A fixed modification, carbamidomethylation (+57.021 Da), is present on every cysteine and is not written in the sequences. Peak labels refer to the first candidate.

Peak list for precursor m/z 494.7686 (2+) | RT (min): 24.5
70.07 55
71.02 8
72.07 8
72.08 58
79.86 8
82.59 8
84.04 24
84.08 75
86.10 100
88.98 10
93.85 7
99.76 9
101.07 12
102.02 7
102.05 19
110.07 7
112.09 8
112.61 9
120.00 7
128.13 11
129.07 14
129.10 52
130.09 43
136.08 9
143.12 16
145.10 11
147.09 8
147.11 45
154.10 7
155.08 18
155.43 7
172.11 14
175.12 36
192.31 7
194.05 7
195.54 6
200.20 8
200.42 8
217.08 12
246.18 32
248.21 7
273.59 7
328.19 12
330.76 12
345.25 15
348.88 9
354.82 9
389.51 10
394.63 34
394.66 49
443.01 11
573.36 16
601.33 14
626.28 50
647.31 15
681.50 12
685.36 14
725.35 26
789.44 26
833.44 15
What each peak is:
147.11	y1
246.18	y2
345.25	y3
573.36	y5
789.44	y7
129.10	y1-H2O
130.09	y1-NH3
626.28	b6-H2O
725.35	b7-H2O
101.07	a1
172.11	a2
328.19	int EVV
72.08	imm V
84.04	imm E-H2O
84.08	imm K-NH3
102.05	imm E
Interpretation: QASEEVVVK 99%
Mods: none | Elemental formula: C42H73N11O16 | Intensity explained: 44% | Cleavages seen: 5 of 8 | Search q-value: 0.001 | Order taken from the database: Q1-A2, S3-E4, E5-V6

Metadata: The sample was prepared from Schistosoma mansoni. Recorded for this sample: material: esophageal fragment of adult worm; time: adult, 45 days after mouse infection. The digest was prepared with trypsin. Mass spectrometer used: Q Exactive HF.